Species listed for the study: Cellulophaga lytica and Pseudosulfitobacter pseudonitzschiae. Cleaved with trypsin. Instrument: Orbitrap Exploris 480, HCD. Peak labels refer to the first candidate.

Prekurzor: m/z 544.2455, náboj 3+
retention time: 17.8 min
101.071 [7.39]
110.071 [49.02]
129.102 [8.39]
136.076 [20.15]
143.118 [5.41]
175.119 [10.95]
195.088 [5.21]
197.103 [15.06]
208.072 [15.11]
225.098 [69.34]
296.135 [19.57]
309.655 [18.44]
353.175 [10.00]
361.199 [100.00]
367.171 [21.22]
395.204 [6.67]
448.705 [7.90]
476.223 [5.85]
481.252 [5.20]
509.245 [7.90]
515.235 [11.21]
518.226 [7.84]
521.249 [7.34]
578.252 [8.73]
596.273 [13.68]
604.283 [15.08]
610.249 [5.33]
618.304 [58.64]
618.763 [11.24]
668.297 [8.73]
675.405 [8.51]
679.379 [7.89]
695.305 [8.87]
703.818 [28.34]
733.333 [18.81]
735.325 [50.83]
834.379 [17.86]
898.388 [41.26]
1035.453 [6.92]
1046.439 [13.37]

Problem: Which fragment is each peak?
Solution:
  175.119 y1
  361.199 y2
  476.223 y3
  604.283 y4
  735.325 y5
  898.388 y6
  1035.453 y7
  518.226 y7(2+)
  618.763 y9(2+)
  668.297 y10(2+)
  703.818 y11(2+)
  515.235 y12(3+)
  225.098 b2
  296.135 b3
  395.204 b4
  596.273 b6
  733.333 b7
  367.171 b7(2+)
  448.705 b8(2+)
  578.252 b10(2+)
  610.249 y9-17(2+)
  695.305 y11-17(2+)
  197.103 a2
  101.071 immonium Q
  110.071 immonium H
  136.076 immonium Y

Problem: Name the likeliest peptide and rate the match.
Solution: SHAVSNHYMQDWR (prob. 0.99)